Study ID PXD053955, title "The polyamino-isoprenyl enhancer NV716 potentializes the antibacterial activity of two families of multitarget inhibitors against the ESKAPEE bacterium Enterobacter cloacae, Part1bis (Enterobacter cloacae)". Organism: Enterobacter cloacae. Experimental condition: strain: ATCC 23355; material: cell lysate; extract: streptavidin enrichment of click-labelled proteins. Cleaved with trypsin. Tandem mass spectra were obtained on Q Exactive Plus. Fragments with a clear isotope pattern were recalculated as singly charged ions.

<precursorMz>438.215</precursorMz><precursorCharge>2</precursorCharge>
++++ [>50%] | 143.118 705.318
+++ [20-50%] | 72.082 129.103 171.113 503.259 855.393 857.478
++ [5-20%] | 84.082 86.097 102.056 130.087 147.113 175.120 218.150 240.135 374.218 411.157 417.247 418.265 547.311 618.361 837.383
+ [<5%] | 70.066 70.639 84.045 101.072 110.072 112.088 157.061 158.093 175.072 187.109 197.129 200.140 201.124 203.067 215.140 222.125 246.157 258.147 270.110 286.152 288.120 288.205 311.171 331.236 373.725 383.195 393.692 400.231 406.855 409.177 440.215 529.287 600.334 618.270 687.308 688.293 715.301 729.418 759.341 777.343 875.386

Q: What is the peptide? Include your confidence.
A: AVSDEQAR (prob. 0.99)

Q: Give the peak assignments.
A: 705.318: y6, 143.118: a2, 72.082: Imm-V, 171.113: b2, 503.259: y4, 175.120: y1, 240.135: b3-H2O, 374.218: y3, 102.056: Imm-E, 112.088: Imm-R-NH3, 203.067: SD internal, 246.157: y2, 158.093: y1-NH3, 258.147: b3, 688.293: y6-NH3, 175.072: SD-CO internal, 84.045: Imm-E-H2O, 187.109: VS internal, 687.308: y6-H2O, 393.692: y7-H2O 2+, 101.072: Imm-Q

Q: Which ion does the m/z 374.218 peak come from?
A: m/z 374.218 is due to y3, that is, the last 3 residues (QAR), charge 1+.

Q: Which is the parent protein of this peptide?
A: Multifunctional fusion protein (trpC, A0A0M7HYN1), residues 290 to 297 (shared; other genes: 1).